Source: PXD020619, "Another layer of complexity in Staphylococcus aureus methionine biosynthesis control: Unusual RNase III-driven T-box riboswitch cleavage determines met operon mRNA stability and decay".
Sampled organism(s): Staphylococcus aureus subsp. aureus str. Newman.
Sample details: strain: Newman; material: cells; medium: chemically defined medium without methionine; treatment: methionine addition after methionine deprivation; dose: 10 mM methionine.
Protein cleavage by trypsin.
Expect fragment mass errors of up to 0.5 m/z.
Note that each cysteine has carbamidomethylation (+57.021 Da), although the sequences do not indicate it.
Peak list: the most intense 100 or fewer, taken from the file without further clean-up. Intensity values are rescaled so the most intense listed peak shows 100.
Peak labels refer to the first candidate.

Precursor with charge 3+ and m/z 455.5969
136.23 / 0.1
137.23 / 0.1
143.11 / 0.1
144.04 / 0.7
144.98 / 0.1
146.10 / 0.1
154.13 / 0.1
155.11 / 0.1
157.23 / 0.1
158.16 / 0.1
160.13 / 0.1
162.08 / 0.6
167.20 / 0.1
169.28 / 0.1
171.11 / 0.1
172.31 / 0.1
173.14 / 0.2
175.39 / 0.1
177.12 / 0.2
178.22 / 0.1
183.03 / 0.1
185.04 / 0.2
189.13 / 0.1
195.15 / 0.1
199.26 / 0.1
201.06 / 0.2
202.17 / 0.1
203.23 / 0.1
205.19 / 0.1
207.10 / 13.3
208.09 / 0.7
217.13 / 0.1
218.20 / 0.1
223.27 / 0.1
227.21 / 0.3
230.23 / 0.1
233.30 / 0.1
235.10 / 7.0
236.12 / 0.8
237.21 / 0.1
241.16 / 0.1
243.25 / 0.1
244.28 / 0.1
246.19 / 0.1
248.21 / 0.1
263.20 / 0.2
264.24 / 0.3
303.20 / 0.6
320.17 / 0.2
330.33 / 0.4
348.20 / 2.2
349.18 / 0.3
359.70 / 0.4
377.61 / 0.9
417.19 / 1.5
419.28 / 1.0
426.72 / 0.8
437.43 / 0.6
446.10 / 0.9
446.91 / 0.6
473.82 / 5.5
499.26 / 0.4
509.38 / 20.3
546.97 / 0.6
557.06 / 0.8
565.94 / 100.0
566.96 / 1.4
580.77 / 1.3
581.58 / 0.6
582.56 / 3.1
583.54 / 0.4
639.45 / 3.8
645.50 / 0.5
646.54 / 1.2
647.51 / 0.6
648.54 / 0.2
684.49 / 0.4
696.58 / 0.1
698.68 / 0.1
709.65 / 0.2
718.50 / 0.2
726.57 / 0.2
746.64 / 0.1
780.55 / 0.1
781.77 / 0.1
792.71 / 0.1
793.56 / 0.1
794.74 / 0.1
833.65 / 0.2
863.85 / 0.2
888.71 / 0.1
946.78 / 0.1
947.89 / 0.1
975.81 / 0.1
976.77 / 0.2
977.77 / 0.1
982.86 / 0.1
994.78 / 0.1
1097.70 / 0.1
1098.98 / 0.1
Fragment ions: 582.56 is y_5 | 473.82 is y_8++ | 509.38 is y_9++ | 565.94 is y_10++ | 639.45 is y_11++ | 235.10 is b_2 | 348.20 is b_3 | 207.10 is a_2 | 583.54 is y_5 iso1
Ranked matches:
* SFLALDK[+8.0142]ENAIK[+8.0142] - 99%
PTMs: a heavy SILAC label on K7 and a heavy SILAC label on K12
Elemental formula: C49[13C]12H101N11[15N]4O19
Matched intensity: 86%
Backbone bonds with an ion: 5 of 11
Organism: Staphylococcus aureus
Observed mass: 1363.769 Da
Residues the ladder does not order: L5-K7, E8-K12